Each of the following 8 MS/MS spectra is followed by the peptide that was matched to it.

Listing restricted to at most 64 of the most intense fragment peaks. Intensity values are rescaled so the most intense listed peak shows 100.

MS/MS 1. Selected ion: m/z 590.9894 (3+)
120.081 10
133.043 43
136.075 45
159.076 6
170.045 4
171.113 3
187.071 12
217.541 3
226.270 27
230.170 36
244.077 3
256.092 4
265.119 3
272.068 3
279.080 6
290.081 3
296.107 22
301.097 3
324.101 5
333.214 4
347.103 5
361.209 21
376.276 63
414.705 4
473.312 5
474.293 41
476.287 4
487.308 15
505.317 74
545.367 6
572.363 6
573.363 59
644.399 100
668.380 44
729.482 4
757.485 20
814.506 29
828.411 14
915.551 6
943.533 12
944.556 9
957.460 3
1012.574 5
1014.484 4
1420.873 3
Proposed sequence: [+229.1629]-MLVALGEC[+57.0215]YEK[+229.1629]
ID confidence: firm
Not ruled out: n/a
PTMs: a TMT 6/10/11-plex tag on the N-terminus, carbamidomethylation on C8 and a TMT 6/10/11-plex tag on K11
Intensity explained: 85%
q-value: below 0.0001
Fragment matches:
120.081 10 ?
133.043 43 C(cam) immonium
136.075 45 Y immonium
159.076 6 internal-GE-CO
170.045 4 ?
171.113 3 internal-VA
187.071 12 internal-GE
217.541 3 ?
226.270 27 ?
230.170 36 tag ion
244.077 3 ?
256.092 4 ?
265.119 3 ?
272.068 3 internal-EC[+57.0215]-H2O
279.080 6 ?
290.081 3 internal-EC[+57.0215]
296.107 22 internal-C[+57.0215]Y-CO
301.097 3 ?
324.101 5 internal-C[+57.0215]Y
333.214 4 a1
347.103 5 internal-GEC[+57.0215]
361.209 21 b1
376.276 63 y1
414.705 4 y4 2+
473.312 5 ?
474.293 41 b2
476.287 4 ?
487.308 15 y2-H2O
505.317 74 y2
545.367 6 a3
572.363 6 ?
573.363 59 b3
644.399 100 b4
668.380 44 y3
729.482 4 ?
757.485 20 b5
814.506 29 b6
828.411 14 y4
915.551 6 ?
943.533 12 ?
944.556 9 ?
957.460 3 y5
1012.574 5 ?
1014.484 4 y6
1420.873 3 ?

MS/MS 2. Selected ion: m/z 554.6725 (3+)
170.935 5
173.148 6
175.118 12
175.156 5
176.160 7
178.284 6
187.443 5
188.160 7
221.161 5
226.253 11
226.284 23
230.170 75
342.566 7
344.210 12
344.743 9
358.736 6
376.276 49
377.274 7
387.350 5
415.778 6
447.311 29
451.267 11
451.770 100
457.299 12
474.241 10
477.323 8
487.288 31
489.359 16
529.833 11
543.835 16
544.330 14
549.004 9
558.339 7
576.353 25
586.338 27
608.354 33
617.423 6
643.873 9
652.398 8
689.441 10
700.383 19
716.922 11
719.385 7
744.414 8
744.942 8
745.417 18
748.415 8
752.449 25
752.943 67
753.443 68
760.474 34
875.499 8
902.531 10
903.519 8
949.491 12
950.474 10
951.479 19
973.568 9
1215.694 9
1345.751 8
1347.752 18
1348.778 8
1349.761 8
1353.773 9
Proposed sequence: [+229.1629]-EK[+229.1629]ADALEAK[+229.1629]
ID confidence: firm
Not ruled out: n/a
PTMs: a TMT 6/10/11-plex tag on the N-terminus, a TMT 6/10/11-plex tag on K2 and a TMT 6/10/11-plex tag on K9
Intensity explained: 45%
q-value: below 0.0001
Fragment matches:
170.935 5 ?
173.148 6 ?
175.118 12 ?
175.156 5 ?
176.160 7 ?
178.284 6 ?
187.443 5 ?
188.160 7 ?
221.161 5 ?
226.253 11 ?
226.284 23 ?
230.170 75 tag ion
342.566 7 ?
344.210 12 ?
344.743 9 ?
358.736 6 b2 2+
376.276 49 y1
377.274 7 ?
387.350 5 ?
415.778 6 ?
447.311 29 y2
451.267 11 ?
451.770 100 b4 2+
457.299 12 ?
474.241 10 ?
477.323 8 ?
487.288 31 b5 2+
489.359 16 ?
529.833 11 ?
543.835 16 b6 2+
544.330 14 internal-K[+229.1629]AD
549.004 9 ?
558.339 7 y3-H2O
576.353 25 y3
586.338 27 ?
608.354 33 b7 2+
617.423 6 ?
643.873 9 b8 2+
652.398 8 y8 2+
689.441 10 y4
700.383 19 ?
716.922 11 ?
719.385 7 ?
744.414 8 ?
744.942 8 ?
745.417 18 ?
748.415 8 ?
752.449 25 ?
752.943 67 ?
753.443 68 ?
760.474 34 y5
875.499 8 y6
902.531 10 b4
903.519 8 ?
949.491 12 ?
950.474 10 ?
951.479 19 ?
973.568 9 b5
1215.694 9 b7
1345.751 8 ?
1347.752 18 ?
1348.778 8 ?
1349.761 8 ?
1353.773 9 ?

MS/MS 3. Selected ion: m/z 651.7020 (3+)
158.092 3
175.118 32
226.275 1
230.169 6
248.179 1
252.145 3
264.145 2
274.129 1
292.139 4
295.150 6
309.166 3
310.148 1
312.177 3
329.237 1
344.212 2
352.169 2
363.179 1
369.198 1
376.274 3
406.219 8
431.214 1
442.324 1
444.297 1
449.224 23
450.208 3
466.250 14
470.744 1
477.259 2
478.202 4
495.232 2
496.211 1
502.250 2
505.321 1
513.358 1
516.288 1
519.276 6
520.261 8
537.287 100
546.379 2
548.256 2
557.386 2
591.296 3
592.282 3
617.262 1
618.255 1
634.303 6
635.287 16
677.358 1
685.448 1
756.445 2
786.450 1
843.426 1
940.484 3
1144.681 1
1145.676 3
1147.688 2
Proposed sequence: [+229.1629]-TLLQQSLPPESQQVR
ID confidence: good
Not ruled out: n/a
PTMs: a TMT 6/10/11-plex tag on the N-terminus
Intensity explained: 16%
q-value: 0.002
Fragment matches:
158.092 3 y1-NH3
175.118 32 y1
226.275 1 ?
230.169 6 tag ion
248.179 1 ?
252.145 3 ?
264.145 2 ?
274.129 1 ?
292.139 4 ?
295.150 6 ?
309.166 3 ?
310.148 1 ?
312.177 3 ?
329.237 1 ?
344.212 2 ?
352.169 2 ?
363.179 1 ?
369.198 1 ?
376.274 3 ?
406.219 8 ?
431.214 1 ?
442.324 1 ?
444.297 1 b2
449.224 23 ?
450.208 3 ?
466.250 14 ?
470.744 1 y8 2+
477.259 2 ?
478.202 4 ?
495.232 2 ?
496.211 1 ?
502.250 2 ?
505.321 1 ?
513.358 1 ?
516.288 1 ?
519.276 6 ?
520.261 8 ?
537.287 100 ?
546.379 2 ?
548.256 2 ?
557.386 2 b3
591.296 3 ?
592.282 3 ?
617.262 1 ?
618.255 1 ?
634.303 6 ?
635.287 16 ?
677.358 1 ?
685.448 1 b4
756.445 2 ?
786.450 1 ?
843.426 1 y7
940.484 3 y8
1144.681 1 ?
1145.676 3 ?
1147.688 2 ?

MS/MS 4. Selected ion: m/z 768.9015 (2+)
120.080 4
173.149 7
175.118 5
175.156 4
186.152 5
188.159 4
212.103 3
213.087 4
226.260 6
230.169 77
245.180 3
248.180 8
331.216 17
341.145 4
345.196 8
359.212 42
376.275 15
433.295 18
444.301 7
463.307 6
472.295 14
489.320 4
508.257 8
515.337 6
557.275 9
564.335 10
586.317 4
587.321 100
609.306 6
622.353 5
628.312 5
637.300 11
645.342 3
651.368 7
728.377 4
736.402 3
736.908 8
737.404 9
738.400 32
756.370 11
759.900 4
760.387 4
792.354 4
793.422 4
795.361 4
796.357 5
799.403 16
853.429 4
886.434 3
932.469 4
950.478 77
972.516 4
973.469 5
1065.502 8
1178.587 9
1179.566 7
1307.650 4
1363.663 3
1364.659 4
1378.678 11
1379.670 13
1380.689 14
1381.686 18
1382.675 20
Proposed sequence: [+229.1629]-ELDPDSSMGK[+229.1629]
ID confidence: firm
Not ruled out: n/a
PTMs: a TMT 6/10/11-plex tag on the N-terminus and a TMT 6/10/11-plex tag on K10
Intensity explained: 63%
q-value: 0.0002
Fragment matches:
120.080 4 ?
173.149 7 ?
175.118 5 ?
175.156 4 ?
186.152 5 ?
188.159 4 ?
212.103 3 ?
213.087 4 internal-DP
226.260 6 ?
230.169 77 tag ion
245.180 3 ?
248.180 8 ?
331.216 17 a1
341.145 4 ?
345.196 8 ?
359.212 42 b1
376.275 15 y1
433.295 18 y2
444.301 7 a2
463.307 6 ?
472.295 14 b2
489.320 4 ?
508.257 8 ?
515.337 6 ?
557.275 9 ?
564.335 10 y3
586.317 4 ?
587.321 100 b3
609.306 6 ?
622.353 5 ?
628.312 5 ?
637.300 11 ?
645.342 3 ?
651.368 7 y4
728.377 4 ?
736.402 3 ?
736.908 8 ?
737.404 9 ?
738.400 32 y5
756.370 11 ?
759.900 4 precursor-H2O 2+
760.387 4 precursor-NH3 2+
792.354 4 ?
793.422 4 ?
795.361 4 ?
796.357 5 ?
799.403 16 b5
853.429 4 y6
886.434 3 b6
932.469 4 y7-H2O
950.478 77 y7
972.516 4 ?
973.469 5 b7
1065.502 8 y8
1178.587 9 y9
1179.566 7 ?
1307.650 4 ?
1363.663 3 ?
1364.659 4 ?
1378.678 11 ?
1379.670 13 ?
1380.689 14 ?
1381.686 18 ?
1382.675 20 ?

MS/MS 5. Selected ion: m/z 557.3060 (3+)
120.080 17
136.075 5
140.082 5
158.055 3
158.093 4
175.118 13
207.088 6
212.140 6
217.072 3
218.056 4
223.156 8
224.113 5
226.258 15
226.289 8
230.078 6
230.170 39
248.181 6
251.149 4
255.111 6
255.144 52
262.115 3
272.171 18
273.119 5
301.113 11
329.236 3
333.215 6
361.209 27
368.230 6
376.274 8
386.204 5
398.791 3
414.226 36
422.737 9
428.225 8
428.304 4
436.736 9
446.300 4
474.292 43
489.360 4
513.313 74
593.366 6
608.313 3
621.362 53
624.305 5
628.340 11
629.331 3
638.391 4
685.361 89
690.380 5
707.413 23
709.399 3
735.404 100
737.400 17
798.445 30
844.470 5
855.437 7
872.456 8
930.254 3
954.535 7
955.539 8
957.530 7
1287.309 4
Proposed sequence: [+229.1629]-MLFNHIGDGALPR
ID confidence: firm
Not ruled out: n/a
PTMs: a TMT 6/10/11-plex tag on the N-terminus
Intensity explained: 76%
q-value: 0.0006
Fragment matches:
120.080 17 F immonium
136.075 5 ?
140.082 5 ?
158.055 3 ?
158.093 4 y1-NH3
175.118 13 y1
207.088 6 ?
212.140 6 ?
217.072 3 ?
218.056 4 ?
223.156 8 internal-HI-CO
224.113 5 ?
226.258 15 ?
226.289 8 ?
230.078 6 internal-GDG
230.170 39 tag ion
248.181 6 ?
251.149 4 internal-HI
255.111 6 ?
255.144 52 y2-NH3
262.115 3 internal-FN
272.171 18 y2
273.119 5 ?
301.113 11 internal-GDGA
329.236 3 ?
333.215 6 a1
361.209 27 b1
368.230 6 y3-NH3
376.274 8 ?
386.204 5 ?
398.791 3 ?
414.226 36 ?
422.737 9 ?
428.225 8 b5-NH3 2+
428.304 4 ?
436.736 9 b5 2+
446.300 4 a2
474.292 43 b2
489.360 4 ?
513.313 74 y5
593.366 6 a3
608.313 3 ?
621.362 53 b3
624.305 5 ?
628.340 11 y6
629.331 3 ?
638.391 4 ?
685.361 89 y7
690.380 5 ?
707.413 23 a4
709.399 3 ?
735.404 100 b4
737.400 17 ?
798.445 30 y8
844.470 5 a5
855.437 7 b5-NH3
872.456 8 b5
930.254 3 ?
954.535 7 ?
955.539 8 ?
957.530 7 ?
1287.309 4 ?

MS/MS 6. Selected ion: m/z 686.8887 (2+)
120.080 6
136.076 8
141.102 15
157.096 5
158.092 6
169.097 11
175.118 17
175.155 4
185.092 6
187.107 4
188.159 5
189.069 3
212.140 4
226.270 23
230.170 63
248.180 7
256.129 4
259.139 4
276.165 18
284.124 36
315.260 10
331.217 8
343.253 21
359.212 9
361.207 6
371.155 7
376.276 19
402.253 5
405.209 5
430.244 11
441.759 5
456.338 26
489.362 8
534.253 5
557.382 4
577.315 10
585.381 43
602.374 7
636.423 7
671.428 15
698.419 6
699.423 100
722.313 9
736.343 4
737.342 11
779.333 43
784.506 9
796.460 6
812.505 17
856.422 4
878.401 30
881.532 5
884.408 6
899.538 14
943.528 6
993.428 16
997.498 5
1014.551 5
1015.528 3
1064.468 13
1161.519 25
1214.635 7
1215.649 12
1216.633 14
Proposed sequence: [+229.1629]-EAFC[+57.0215]FLK[+229.1629]
ID confidence: good
Not ruled out: n/a
PTMs: a TMT 6/10/11-plex tag on the N-terminus, carbamidomethylation on C4 and a TMT 6/10/11-plex tag on K7
Intensity explained: 22%
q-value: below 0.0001
Fragment matches:
120.080 6 F immonium
136.076 8 ?
141.102 15 ?
157.096 5 ?
158.092 6 ?
169.097 11 ?
175.118 17 ?
175.155 4 ?
185.092 6 ?
187.107 4 ?
188.159 5 ?
189.069 3 ?
212.140 4 ?
226.270 23 ?
230.170 63 tag ion
248.180 7 ?
256.129 4 ?
259.139 4 ?
276.165 18 ?
284.124 36 ?
315.260 10 ?
331.217 8 a1
343.253 21 ?
359.212 9 b1
361.207 6 ?
371.155 7 ?
376.276 19 y1
402.253 5 a2
405.209 5 ?
430.244 11 b2
441.759 5 ?
456.338 26 ?
489.362 8 y2
534.253 5 ?
557.382 4 ?
577.315 10 b3
585.381 43 ?
602.374 7 ?
636.423 7 y3
671.428 15 ?
698.419 6 ?
699.423 100 ?
722.313 9 ?
736.343 4 ?
737.342 11 b4
779.333 43 ?
784.506 9 ?
796.460 6 y4
812.505 17 ?
856.422 4 a5
878.401 30 ?
881.532 5 ?
884.408 6 b5
899.538 14 ?
943.528 6 y5
993.428 16 ?
997.498 5 b6
1014.551 5 y6
1015.528 3 ?
1064.468 13 ?
1161.519 25 ?
1214.635 7 ?
1215.649 12 ?
1216.633 14 ?

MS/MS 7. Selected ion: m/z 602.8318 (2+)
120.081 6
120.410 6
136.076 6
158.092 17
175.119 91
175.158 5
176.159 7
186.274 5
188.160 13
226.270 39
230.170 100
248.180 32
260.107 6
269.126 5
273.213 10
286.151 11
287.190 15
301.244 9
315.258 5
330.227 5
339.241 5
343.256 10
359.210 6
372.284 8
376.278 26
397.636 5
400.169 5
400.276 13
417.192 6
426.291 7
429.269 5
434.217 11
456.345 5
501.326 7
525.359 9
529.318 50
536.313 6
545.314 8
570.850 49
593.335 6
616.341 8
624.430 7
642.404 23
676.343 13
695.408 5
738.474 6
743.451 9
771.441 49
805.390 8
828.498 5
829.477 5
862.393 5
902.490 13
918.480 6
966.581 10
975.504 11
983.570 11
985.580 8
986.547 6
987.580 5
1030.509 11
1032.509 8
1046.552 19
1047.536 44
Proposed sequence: [+229.1629]-GLEIEMQR
ID confidence: firm
Not ruled out: n/a
PTMs: a TMT 6/10/11-plex tag on the N-terminus
Intensity explained: 48%
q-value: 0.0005
Fragment matches:
120.081 6 ?
120.410 6 ?
136.076 6 ?
158.092 17 y1-NH3
175.119 91 y1
175.158 5 ?
176.159 7 ?
186.274 5 ?
188.160 13 ?
226.270 39 ?
230.170 100 tag ion
248.180 32 ?
260.107 6 ?
269.126 5 ?
273.213 10 ?
286.151 11 y2-NH3
287.190 15 b1
301.244 9 ?
315.258 5 ?
330.227 5 ?
339.241 5 ?
343.256 10 ?
359.210 6 ?
372.284 8 a2
376.278 26 ?
397.636 5 ?
400.169 5 ?
400.276 13 b2
417.192 6 y3-NH3
426.291 7 ?
429.269 5 ?
434.217 11 y3
456.345 5 ?
501.326 7 a3
525.359 9 ?
529.318 50 b3
536.313 6 ?
545.314 8 ?
570.850 49 ?
593.335 6 ?
616.341 8 ?
624.430 7 ?
642.404 23 b4
676.343 13 y5
695.408 5 ?
738.474 6 ?
743.451 9 a5
771.441 49 b5
805.390 8 y6
828.498 5 ?
829.477 5 ?
862.393 5 ?
902.490 13 b6
918.480 6 y7
966.581 10 ?
975.504 11 ?
983.570 11 ?
985.580 8 ?
986.547 6 ?
987.580 5 ?
1030.509 11 ?
1032.509 8 ?
1046.552 19 ?
1047.536 44 ?

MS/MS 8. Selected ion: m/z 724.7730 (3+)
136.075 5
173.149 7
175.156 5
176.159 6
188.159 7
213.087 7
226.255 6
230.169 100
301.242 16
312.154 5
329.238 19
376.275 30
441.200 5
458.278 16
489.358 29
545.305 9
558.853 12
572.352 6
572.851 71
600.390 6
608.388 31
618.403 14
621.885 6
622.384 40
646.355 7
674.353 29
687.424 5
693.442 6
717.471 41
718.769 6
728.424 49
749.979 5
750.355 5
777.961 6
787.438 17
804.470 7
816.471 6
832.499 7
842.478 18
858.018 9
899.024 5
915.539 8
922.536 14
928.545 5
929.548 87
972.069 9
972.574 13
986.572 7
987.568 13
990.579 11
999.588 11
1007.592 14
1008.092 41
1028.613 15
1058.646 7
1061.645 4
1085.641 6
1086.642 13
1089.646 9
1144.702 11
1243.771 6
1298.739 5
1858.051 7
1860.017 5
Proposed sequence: [+229.1629]-VESEIK[+229.1629]VPDVELK[+229.1629]
ID confidence: firm
Not ruled out: n/a
PTMs: a TMT 6/10/11-plex tag on the N-terminus, a TMT 6/10/11-plex tag on K6 and a TMT 6/10/11-plex tag on K13
Intensity explained: 71%
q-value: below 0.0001
Fragment matches:
136.075 5 ?
173.149 7 ?
175.156 5 ?
176.159 6 ?
188.159 7 ?
213.087 7 internal-PD
226.255 6 ?
230.169 100 tag ion
301.242 16 a1
312.154 5 internal-VPD
329.238 19 b1
376.275 30 y1
441.200 5 internal-PDVE
458.278 16 b2
489.358 29 y2
545.305 9 b3
558.853 12 ?
572.352 6 y11 3+
572.851 71 b6 2+
600.390 6 y3-H2O
608.388 31 ?
618.403 14 y3
621.885 6 ?
622.384 40 b7 2+
646.355 7 a4
674.353 29 b4
687.424 5 internal-SEIK[+229.1629]
693.442 6 y8 2+
717.471 41 y4
718.769 6 precursor-H2O 3+
728.424 49 b9 2+
749.979 5 y9 2+
750.355 5 ?
777.961 6 b10 2+
787.438 17 b5
804.470 7 ?
816.471 6 ?
832.499 7 y5
842.478 18 b11 2+
858.018 9 y11 2+
899.024 5 b12 2+
915.539 8 ?
922.536 14 y12 2+
928.545 5 ?
929.548 87 y6
972.069 9 ?
972.574 13 ?
986.572 7 ?
987.568 13 ?
990.579 11 ?
999.588 11 ?
1007.592 14 ?
1008.092 41 ?
1028.613 15 y7
1058.646 7 ?
1061.645 4 ?
1085.641 6 ?
1086.642 13 ?
1089.646 9 ?
1144.702 11 b6
1243.771 6 b7
1298.739 5 ?
1858.051 7 ?
1860.017 5 ?

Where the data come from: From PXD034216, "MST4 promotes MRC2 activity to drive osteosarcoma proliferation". The sample is from Homo sapiens. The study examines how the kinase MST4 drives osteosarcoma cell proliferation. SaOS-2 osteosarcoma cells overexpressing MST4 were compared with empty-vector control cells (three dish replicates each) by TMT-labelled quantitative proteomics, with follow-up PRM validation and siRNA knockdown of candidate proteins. The sample: strain: SaOS-2; material: osteosarcoma cells; tmt mix: MST4 overexpression and empty vector control, three replicates each. Protease for the digest: trypsin. Fragmentation was carried out by HCD, with Orbitrap Fusion as the instrument.